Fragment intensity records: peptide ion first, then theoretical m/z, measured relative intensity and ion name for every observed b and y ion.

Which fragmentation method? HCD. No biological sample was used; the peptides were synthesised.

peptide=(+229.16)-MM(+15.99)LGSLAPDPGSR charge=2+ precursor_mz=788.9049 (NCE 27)
<pre>
#1 175.119   1 y1
#2 361.211   2 b1
#3 416.225   100 y4
#4 508.246   1 b2
#5 621.330   1 b3
#6 628.305   1 y6
#7 765.384   1 b5
#8 878.468   2 b6
#9 949.505   4 b7
#10 1161.585   28 b9
</pre>

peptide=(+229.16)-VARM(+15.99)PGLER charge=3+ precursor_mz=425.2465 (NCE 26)
<pre>
#1 175.119   96 y1
#2 278.692   63 b3^2+
#3 286.164   42 y5^2+
#4 304.162   10 y2
#5 329.239   11 b1
#6 352.210   30 b4^2+
#7 359.681   5 y6^2+
#8 400.276   11 b2
#9 417.246   11 y3
#10 429.247   7 b6^2+
#11 473.250   5 y8^2+
#12 474.267   25 y4
#13 485.789   28 b7^2+
#14 550.310   86 b8^2+
#15 556.377   4 b3
#16 571.320   100 y5
#17 718.355   14 y6
</pre>

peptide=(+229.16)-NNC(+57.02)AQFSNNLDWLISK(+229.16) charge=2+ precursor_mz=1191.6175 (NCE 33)
<pre>
#1 344.213   17 b1
#2 376.276   49 y1
#3 458.256   15 b2
#4 463.308   100 y2
#5 576.392   63 y3
#6 618.287   28 b3
#7 689.324   25 b4
#8 689.476   30 y4
#9 817.382   47 b5
#10 875.555   64 y5
#11 964.451   31 b6
#12 990.582   14 y6
#13 1051.483   11 b7
#14 1165.526   9 b8
#15 1217.709   7 y8
#16 1279.569   11 b9
#17 1418.784   7 y10
#18 1507.680   18 b11
</pre>

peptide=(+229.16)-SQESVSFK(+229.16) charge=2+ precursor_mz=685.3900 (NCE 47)
<pre>
#1 317.202   86 b1
#2 376.276   80 y1
#3 445.261   65 b2
#4 523.344   40 y2
#5 574.303   96 b3
#6 610.376   64 y3
#7 661.335   100 b4
#8 709.445   12 y4
#9 760.404   25 b5
#10 796.477   16 y5
#11 847.436   21 b6
#12 925.519   6 y6
</pre>